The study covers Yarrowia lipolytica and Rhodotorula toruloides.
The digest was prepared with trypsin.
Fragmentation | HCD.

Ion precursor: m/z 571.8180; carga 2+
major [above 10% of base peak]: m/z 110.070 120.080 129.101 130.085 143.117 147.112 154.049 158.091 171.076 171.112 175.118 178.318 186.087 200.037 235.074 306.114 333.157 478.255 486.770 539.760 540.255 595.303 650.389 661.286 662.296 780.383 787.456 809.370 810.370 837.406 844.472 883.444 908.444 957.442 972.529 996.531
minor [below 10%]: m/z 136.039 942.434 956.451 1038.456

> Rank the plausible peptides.
* GLQGHYNLLK 99%

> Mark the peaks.
110.07 [imm. H]; 129.10 [y1-H2O]; 130.09 [y1-NH3]; 143.12 [a2]; 147.11 [y1]; 171.11 [b2]; 478.26 [y8-NH3^2]; 486.77 [y8^2]; 650.39 [y5]; 787.46 [y6]; 844.47 [y7]; 883.44 [b8]; 972.53 [y8]; 996.53 [b9]

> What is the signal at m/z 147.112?
The ion observed at m/z 147.112 is y1. It represents the last residue (K), charge 1+.

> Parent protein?
Peroxisomal membrane protein 4 (Rt10032_c07g3214, A0A511KFP6, Rhodotorula toruloides), residues 220 to 229 (shared; other genes: 2).